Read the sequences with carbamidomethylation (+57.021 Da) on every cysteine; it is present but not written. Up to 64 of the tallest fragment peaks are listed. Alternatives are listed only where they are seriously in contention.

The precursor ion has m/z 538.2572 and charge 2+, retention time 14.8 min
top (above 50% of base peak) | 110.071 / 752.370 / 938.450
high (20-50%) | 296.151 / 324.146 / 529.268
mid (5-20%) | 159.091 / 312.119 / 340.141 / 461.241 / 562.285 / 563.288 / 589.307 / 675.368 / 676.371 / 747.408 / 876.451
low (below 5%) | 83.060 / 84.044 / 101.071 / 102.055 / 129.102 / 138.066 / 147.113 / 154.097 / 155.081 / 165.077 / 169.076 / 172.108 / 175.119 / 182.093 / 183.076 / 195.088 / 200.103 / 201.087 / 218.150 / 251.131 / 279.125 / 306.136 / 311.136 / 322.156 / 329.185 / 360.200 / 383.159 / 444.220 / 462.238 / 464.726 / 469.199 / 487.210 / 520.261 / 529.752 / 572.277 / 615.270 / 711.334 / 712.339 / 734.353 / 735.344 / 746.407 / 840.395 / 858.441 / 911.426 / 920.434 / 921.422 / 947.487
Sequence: HWYQTGGAR (99%)
Modifications: none; Calculated mass: 1074.4995 Da; Precursor error: +0.3 ppm; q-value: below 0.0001; Species: Toxoplasma gondii; Neutral mass: 1074.500 Da; Residues whose order the peaks leave open: G6-A8
Marked peaks: immonium Q-NH3 (84.04) | immonium Q (101.07) | immonium H (110.07) | immonium W (159.09) | y1 (175.12) | a2 (296.15) | b2-H2O (306.14) | b2 (324.15) | y4 (360.20) | y5-NH3 (444.22) | b3-H2O (469.20) | b3 (487.21) | y6-NH3 (572.28) | y6 (589.31) | b4 (615.27) | y7-H2O (734.35) | y7-NH3 (735.34) | y7 (752.37) | y8-H2O (920.43) | y8-NH3 (921.42) | y8 (938.45)

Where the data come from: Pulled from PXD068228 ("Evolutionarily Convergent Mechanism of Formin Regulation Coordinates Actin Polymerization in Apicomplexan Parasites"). The sample originates from Toxoplasma gondii ME49. Recorded for this sample: strain: ME49; extract: in-gel tryptic digest. The proteins had been digested by trypsin. Acquired on Orbitrap Eclipse.